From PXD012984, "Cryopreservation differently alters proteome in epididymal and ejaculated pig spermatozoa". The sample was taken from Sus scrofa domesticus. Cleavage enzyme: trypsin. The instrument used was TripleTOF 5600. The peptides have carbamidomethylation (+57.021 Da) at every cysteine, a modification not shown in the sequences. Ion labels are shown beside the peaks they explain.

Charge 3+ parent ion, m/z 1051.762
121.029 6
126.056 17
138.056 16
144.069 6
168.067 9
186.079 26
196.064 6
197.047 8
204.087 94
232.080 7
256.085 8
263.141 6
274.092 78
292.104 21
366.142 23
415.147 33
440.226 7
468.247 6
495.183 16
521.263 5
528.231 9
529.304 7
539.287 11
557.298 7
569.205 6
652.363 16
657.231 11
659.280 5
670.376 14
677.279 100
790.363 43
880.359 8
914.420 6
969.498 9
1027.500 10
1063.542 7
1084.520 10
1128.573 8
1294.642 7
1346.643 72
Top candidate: no reliable match